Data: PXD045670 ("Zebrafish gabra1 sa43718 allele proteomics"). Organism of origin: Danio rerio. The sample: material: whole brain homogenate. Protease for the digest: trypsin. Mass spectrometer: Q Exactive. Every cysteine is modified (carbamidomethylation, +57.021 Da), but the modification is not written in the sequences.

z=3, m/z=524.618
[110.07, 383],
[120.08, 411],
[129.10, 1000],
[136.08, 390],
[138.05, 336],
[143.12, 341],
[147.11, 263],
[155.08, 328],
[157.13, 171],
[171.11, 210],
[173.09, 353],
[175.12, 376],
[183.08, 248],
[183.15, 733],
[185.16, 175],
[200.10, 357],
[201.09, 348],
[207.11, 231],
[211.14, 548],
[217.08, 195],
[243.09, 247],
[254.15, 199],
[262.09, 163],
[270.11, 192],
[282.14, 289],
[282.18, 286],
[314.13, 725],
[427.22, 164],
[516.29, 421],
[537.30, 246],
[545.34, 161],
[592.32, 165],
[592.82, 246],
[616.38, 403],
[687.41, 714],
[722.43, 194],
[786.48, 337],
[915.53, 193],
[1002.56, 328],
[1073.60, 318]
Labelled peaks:
- 687.41: y6
- 616.38: y5
- 175.12: y1
- 173.09: a2
- 201.09: b2
- 786.48: y7
- 1002.56: y9
- 1073.60: y10
- 282.14: b3-H2O
- 183.08: b2-H2O
- 537.30: y10++
- 592.82: y11-NH3++
- 915.53: y8
- 592.32: y11-H2O++
- 545.34: y4
Best hit: EAVAQASEVAAEIKR - high, 99%
Calculated monoisotopic mass: 1570.8315 Da
Share of listed intensity explained: 35%
Protein: Nucleolar protein 56 (nop56, Q6DRE5)
Protein's organism: Danio rerio
Measured neutral mass: 1570.832 Da
Order not shown by the fragments: E1-A2, V3-Q5, E12-K14